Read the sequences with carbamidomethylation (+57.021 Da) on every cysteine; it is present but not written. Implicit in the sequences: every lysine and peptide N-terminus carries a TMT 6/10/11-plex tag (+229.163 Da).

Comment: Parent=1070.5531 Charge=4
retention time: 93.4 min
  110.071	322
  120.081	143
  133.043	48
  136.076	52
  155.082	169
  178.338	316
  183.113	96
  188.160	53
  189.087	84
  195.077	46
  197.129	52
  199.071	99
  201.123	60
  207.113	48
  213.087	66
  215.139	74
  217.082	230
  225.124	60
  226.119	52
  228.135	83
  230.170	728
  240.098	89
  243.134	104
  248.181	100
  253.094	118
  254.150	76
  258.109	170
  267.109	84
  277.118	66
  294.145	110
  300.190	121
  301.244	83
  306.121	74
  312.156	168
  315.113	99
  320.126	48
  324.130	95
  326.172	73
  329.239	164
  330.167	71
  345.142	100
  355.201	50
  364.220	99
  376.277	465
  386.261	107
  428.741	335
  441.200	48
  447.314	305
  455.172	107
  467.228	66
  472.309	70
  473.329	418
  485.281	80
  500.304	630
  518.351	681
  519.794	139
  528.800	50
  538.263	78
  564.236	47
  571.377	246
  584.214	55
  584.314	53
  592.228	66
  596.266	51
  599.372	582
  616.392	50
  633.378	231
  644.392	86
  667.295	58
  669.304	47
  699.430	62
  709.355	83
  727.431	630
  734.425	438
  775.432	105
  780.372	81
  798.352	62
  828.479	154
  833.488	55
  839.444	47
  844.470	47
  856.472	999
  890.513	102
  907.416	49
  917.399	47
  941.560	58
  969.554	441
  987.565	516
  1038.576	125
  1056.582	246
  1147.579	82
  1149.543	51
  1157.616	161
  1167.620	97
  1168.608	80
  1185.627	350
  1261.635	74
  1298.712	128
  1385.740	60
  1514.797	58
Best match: VGNVQELSELSEQVLETLHDAMHETLCPGVTDAAK
Confidence in the match: 99%
Modified residues: only the fixed ones | Molecular formula: C177[13C]8H302N46[15N]2O63S2 | Theoretical neutral mass: 4278.1554 Da | Precursor error: +6.5 ppm | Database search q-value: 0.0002 | From protein: Collagen alpha-3(VI) chain (COL6A3, P12111) | Organism: Homo sapiens | Order not shown by the fragments: Q13-L26
Peak annotations: y1 376.28; y2 447.31; y3 518.35; y4 633.38; y5 734.43; y6 833.49; y7 890.51; y8 987.57; y9 1147.58; b1 329.24; b2 386.26; b3 500.30; b4 599.37; b5 727.43; b6 856.47; b7 969.55; b8 1056.58; b9 1185.63; b10 1298.71; b11 1385.74; b12 1514.80; y8-H2O 2+ 485.28; b6-NH3 839.44; b8-H2O 1038.58; b9-H2O 1167.62; b9-NH3 1168.61; a1 301.24; a3 472.31; a4 571.38; a5 699.43; a6 828.48; a7 941.56; internal-PG 155.08; internal-LS-H2O 183.11; internal-SE-CO 189.09; internal-TL-H2O 197.13; internal-SE-H2O 199.07; internal-LS 201.12; internal-TL 215.14; internal-SE 217.08; internal-EL-H2O 225.12; internal-VQ 228.14; internal-QE-H2O 240.10; internal-EL 243.13; internal-HD 253.09; internal-PGV 254.15; internal-QE 258.11; internal-HE 267.11; internal-ELS-H2O 312.16; internal-CPG 315.11; internal-HDA 324.13; internal-ELS 330.17; internal-SEQ 345.14; internal-HDAM 455.17; internal-TLHD 467.23; imm H 110.07; imm C(cam) 133.04; whole tag 230.17

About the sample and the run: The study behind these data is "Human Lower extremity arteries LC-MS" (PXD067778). Source species: Homo sapiens. Sample details: material: lower extremity artery. Proteins were subjected to digestion with trypsin. The measurements used TripleTOF 5600 as the mass spectrometer and HCD for fragmentation.